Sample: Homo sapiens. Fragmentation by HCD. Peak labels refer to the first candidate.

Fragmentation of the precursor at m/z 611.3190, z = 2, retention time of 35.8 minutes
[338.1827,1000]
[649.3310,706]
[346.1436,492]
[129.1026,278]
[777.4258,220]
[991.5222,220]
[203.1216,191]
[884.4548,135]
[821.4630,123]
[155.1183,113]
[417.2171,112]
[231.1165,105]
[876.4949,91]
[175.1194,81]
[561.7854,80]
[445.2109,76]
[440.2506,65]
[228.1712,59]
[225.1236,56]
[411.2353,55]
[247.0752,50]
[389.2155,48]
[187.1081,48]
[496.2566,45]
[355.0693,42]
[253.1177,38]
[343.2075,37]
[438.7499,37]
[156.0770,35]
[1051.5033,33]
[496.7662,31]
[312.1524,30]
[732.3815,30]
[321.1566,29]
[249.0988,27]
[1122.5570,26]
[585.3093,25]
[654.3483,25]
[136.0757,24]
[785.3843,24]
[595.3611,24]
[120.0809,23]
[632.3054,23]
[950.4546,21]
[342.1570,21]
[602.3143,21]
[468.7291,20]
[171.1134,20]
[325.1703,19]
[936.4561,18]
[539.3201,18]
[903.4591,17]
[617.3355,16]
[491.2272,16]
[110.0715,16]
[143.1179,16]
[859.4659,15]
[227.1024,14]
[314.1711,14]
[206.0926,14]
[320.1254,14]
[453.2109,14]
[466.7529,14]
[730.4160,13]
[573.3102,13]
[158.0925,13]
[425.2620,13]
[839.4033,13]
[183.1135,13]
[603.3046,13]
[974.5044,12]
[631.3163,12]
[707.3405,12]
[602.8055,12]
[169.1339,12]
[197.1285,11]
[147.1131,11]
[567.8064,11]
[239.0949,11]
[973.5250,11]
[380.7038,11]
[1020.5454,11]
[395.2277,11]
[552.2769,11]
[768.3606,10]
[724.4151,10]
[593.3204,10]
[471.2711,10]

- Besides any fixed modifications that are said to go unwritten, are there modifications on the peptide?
  No modification to report.

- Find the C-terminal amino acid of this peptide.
  R, arginine.

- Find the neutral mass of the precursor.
  M = (m/z − 1.00728) × 2 = 1220.623 Da.

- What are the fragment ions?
  175.1194,y1
338.1827,y2
453.2109,y3
552.2769,y4
649.3310,y5
325.1703,y5^2+
777.4258,y6
389.2155,y6^2+
876.4949,y7
438.7499,y7^2+
991.5222,y8
1122.5570,y9
561.7854,y9^2+
231.1165,b2
346.1436,b3
445.2109,b4
573.3102,b5
884.4548,b8
158.0925,y1-NH3
321.1566,y2-NH3
631.3163,y5-H2O
632.3054,y5-NH3
380.7038,y6-NH3^2+
859.4659,y7-NH3
974.5044,y8-NH3
203.1216,a2
417.2171,a4
602.3143,precursor-H2O^2+
602.8055,precursor-NH3^2+
169.1339,internal PV-CO
197.1285,internal PV
228.1712,internal VK
247.0752,internal MD
440.2506,internal DVKP
136.0757,imm(Y)
603.3046,precursor-NH3^2+ isotope

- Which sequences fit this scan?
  {"VMDVKPVDYR": "99%"}

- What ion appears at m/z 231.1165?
  What appears at m/z 231.1165 is b2, namely the first 2 residues (VM), charge 1+.

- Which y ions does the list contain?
  y1, y2, y3, y4, y5, y6, y7, y8 and y9.

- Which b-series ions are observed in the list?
  b2, b3, b4, b5 and b8.

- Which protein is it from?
  Replication protein A 70 kDa DNA-binding subunit (RPA1, P27694), residues 591 to 600.